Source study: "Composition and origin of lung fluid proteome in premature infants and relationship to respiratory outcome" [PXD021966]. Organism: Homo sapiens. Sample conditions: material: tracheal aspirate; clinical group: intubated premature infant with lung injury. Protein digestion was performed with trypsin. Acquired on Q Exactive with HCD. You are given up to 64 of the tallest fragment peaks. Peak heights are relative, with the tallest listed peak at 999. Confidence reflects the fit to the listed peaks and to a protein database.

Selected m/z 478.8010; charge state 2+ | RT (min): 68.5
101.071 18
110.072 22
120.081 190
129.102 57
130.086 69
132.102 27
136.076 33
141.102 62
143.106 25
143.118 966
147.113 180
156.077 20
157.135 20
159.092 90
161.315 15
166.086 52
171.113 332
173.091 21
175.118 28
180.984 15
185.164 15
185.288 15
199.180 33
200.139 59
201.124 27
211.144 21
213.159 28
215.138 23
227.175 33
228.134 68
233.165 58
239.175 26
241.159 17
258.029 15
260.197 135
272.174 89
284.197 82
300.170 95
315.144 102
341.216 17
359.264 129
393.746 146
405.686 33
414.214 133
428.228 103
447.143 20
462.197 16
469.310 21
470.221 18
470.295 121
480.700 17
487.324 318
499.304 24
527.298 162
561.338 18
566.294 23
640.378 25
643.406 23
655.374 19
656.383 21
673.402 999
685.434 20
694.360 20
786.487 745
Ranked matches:
1. GLLWQVIK, probability 99%
Molecular formula: C47H77N11O10 | Calculated monoisotopic mass: 955.5855 Da | Precursor mass error: +2.0 ppm | Intensity explained: 82% | Bonds covered: 6 of 7 | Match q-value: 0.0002 | Source protein: Plastin-2 (LCP1, P13796) | Residues: 226-233 | Taxon: Homo sapiens | Measured neutral mass: 955.587 Da | Cleavage: one end was not made by the enzyme | Order not fixed by the main ion series: G1-L2
Marked peaks: [(101.071, "Imm-Q"), (129.102, "y1-18"), (130.086, "y1-17"), (143.118, "a2"), (147.113, "y1"), (159.092, "Imm-W"), (171.113, "b2"), (185.164, "internal VI-28"), (199.180, "internal LL-28"), (200.139, "internal QV-28"), (213.159, "internal VI"), (227.175, "internal LL"), (228.134, "internal QV"), (260.197, "y2"), (272.174, "internal LW-28"), (284.197, "b3"), (300.170, "internal LW"), (315.144, "internal WQ"), (341.216, "internal QVI"), (359.264, "y3"), (393.746, "y6^2+"), (414.214, "internal WQV"), (428.228, "internal LWQ"), (469.310, "y4-18"), (487.324, "y4"), (527.298, "internal LWQV"), (673.402, "y5"), (786.487, "y6")]